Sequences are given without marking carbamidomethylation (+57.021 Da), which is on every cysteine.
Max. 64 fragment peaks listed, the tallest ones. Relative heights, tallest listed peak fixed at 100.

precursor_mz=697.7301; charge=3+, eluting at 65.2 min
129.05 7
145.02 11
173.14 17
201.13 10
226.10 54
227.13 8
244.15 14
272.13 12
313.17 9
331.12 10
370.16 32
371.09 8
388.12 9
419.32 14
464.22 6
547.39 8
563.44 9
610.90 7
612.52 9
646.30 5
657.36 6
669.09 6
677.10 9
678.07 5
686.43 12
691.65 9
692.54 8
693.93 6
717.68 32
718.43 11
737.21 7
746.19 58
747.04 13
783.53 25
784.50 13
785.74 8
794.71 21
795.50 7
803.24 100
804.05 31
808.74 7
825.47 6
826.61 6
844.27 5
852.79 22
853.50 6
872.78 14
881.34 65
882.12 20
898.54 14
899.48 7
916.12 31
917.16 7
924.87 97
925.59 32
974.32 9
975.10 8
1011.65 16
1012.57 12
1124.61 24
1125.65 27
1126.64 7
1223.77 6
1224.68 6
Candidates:
1. (carb)-TVSGVNGPLVILDHVKFPR [fairly confident, 90%]
Elemental formula: C95H155N27O26
Precursor error: +2.3 ppm
Explained intensity: 60%
From protein: V-type proton ATPase subunit B, brain isoform (Atp6v1b2, P62814)
Protein positions: 49-67
Measured neutral mass: 2090.168 Da
Fragment assignments: 145.02: b1, 226.10: b2-H2O, 244.15: b2, 272.13: y2, 313.17: b3-H2O, 331.12: b3, 388.12: b4, 419.32: y3, 547.39: y4, 612.52: y10^2+, 669.09: y11^2+, 717.68: y12^2+, 746.19: y13^2+, 783.53: y6, 784.50: y6 13C, 803.24: y14^2+, 852.79: y15^2+, 881.34: y16^2+, 898.54: y7, 899.48: y7 13C, 924.87: y17^2+, 974.32: y18^2+, 1011.65: y8, 1012.57: y8 13C, 1124.61: y9, 1223.77: y10, 1224.68: y10 13C

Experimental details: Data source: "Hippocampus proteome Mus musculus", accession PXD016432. In terms of species, the sample is from Mus musculus. Protease used: trypsin. Instrument: Orbitrap Fusion ETD (fragmentation by HCD). The fragment scans are low resolution (about ±0.5 m/z).